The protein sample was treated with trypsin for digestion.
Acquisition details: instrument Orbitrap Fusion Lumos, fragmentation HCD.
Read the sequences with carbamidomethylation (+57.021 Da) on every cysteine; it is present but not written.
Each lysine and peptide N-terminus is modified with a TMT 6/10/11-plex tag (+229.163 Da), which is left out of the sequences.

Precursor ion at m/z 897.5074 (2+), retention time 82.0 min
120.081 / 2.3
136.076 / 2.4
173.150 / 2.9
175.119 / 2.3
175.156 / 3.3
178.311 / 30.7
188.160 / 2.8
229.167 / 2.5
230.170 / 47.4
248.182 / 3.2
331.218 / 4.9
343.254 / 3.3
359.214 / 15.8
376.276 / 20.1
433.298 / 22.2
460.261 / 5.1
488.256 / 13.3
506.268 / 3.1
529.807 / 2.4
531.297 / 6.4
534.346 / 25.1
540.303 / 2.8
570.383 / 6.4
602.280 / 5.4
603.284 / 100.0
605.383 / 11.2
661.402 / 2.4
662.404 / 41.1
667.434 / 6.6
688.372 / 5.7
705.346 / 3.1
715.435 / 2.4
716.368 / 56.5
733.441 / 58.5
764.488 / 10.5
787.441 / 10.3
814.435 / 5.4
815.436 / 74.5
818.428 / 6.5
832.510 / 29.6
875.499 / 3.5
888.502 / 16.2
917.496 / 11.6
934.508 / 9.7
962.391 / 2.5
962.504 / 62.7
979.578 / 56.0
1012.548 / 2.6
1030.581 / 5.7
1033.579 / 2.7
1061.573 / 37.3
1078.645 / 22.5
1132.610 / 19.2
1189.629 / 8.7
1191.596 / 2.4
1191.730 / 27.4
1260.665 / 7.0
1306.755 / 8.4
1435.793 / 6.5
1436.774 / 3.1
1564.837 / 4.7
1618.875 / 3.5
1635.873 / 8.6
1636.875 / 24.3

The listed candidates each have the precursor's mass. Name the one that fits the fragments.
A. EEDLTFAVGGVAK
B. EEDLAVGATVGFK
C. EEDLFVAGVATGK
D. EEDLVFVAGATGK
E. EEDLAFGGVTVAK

Candidate D.

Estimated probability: 0.99
Peak labels:
376.276,y1
433.298,y2
534.346,y3
605.383,y4
662.404,y5
733.441,y6
832.510,y7
979.578,y8
1078.645,y9
1191.730,y10
1306.755,y11
1435.793,y12
359.214,b1
488.256,b2
603.284,b3
716.368,b4
815.436,b5
962.504,b6
1061.573,b7
1132.610,b8
1189.629,b9
1260.665,b10
715.435,y6-H2O
331.218,a1
460.261,a2
688.372,a4
787.441,a5
934.508,a6
1033.579,a7
888.502,precursor-H2O(2+)
120.081,immonium F
230.170,intact tag